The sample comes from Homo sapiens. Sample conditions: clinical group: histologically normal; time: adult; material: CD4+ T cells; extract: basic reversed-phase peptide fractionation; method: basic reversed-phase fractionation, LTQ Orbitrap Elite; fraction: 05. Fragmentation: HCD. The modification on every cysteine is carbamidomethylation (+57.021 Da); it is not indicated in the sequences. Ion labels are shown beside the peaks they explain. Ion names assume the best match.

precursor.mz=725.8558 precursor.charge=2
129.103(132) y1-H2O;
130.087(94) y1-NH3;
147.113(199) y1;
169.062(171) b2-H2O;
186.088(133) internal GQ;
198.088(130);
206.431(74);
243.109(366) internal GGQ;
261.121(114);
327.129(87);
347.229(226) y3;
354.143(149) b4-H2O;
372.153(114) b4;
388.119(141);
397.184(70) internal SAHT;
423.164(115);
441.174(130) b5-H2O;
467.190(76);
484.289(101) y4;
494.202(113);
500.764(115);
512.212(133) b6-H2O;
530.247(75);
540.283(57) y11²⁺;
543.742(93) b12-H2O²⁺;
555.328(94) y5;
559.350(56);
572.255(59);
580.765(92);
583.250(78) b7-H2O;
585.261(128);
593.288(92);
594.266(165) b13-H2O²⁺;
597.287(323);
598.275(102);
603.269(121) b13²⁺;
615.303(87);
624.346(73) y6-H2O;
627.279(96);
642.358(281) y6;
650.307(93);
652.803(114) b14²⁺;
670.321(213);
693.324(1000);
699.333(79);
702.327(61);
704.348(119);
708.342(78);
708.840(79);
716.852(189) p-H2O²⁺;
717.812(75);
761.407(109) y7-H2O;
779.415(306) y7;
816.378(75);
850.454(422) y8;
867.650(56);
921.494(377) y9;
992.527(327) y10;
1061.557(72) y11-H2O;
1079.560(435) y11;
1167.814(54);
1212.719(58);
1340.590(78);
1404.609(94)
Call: EGGQSAAAHSAHTVK (99%)
Chemical formula: C59H95N21O22
Calculated monoisotopic mass: 1449.6961 Da
Mass error: +0.7 ppm
Backbone bonds with an ion: 11 of 14
Source protein: Deubiquitinating protein VCPIP1 (VCPIP1, Q96JH7)
Location: 856-870
Species: Homo sapiens
Residues whose order the peaks leave open: E1-Q4